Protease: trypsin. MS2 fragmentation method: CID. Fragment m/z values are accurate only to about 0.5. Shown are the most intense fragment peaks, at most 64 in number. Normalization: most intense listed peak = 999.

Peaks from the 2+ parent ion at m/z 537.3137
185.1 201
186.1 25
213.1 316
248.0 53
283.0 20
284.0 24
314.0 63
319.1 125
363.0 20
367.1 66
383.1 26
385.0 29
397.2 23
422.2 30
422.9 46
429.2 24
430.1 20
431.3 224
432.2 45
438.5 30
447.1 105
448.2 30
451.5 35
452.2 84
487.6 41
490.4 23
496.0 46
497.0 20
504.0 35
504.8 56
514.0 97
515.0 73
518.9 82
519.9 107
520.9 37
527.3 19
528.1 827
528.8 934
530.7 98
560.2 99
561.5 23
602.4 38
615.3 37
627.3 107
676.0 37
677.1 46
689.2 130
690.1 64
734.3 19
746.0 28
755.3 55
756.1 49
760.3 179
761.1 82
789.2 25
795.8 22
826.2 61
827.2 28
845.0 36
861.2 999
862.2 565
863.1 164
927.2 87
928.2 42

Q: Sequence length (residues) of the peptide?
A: Number of residues: 10.

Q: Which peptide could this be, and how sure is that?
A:
* LVTAELQATK 99%

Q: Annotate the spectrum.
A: 248.0 [y2]; 319.1 [y3]; 447.1 [y4]; 560.2 [y5]; 689.2 [y6]; 760.3 [y7]; 861.2 [y8]; 431.3 [y8^2]; 213.1 [b2]; 314.0 [b3]; 385.0 [b4]; 514.0 [b5]; 627.3 [b6]; 755.3 [b7]; 429.2 [y4-H2O]; 367.1 [b4-H2O]; 185.1 [a2]; 528.1 [parent-H2O^2]; 448.2 [y4 iso1]; 690.1 [y6 iso1]; 761.1 [y7 iso1]; 862.2 [y8 iso1]

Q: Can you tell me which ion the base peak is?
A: The ion y8 accounts for m/z 861.2: the last 8 residues (TAELQATK), charge 1+.

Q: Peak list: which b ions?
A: b2, b3, b4, b5, b6 and b7.

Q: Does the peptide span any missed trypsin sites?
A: Zero missed sites.